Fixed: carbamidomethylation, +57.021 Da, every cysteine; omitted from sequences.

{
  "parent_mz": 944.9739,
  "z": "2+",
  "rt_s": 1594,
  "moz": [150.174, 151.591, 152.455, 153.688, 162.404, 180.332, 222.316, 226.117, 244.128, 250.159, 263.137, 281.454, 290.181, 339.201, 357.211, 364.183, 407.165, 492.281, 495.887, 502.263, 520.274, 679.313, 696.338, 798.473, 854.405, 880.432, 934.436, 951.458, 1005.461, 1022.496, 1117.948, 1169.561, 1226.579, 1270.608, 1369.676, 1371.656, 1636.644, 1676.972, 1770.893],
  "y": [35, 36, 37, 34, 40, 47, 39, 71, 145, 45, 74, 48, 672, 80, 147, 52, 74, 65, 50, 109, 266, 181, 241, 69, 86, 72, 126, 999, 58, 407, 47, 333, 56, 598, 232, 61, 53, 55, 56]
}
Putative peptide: IDKYVTFAPSAPGHDSR[Dimethyl] (confidence 90%)
Mods: dimethylation on R17
Elemental formula: C85H129N23O26
Calculated mass: 1887.9479 Da
Precursor mass error: -7.8 ppm
Observed mass: 1887.933 Da
Residues the ladder does not order: I1-K3, S10-A11, P12-D15, S16-R17
Fragment assignments:
290.181	y(2)
696.338	y(6)
854.405	y(8)
951.458	y(9)
1022.496	y(10)
1169.561	y(11)
1270.608	y(12)
1369.676	y(13)
357.211	b(3)
520.274	b(4)
679.313	y(6)-NH3
934.436	y(9)-NH3
1005.461	y(10)-NH3
339.201	b(3)-H2O
502.263	b(4)-H2O
492.281	a(4)
226.117	int. APG
244.128	int. DK
263.137	int. YV
364.183	int. YVT
407.165	int. PGHD

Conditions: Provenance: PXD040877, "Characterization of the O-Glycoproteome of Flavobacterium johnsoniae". The material is from Flavobacterium johnsoniae UW101. Cleavage enzyme: trypsin. The data come from Orbitrap Fusion Lumos.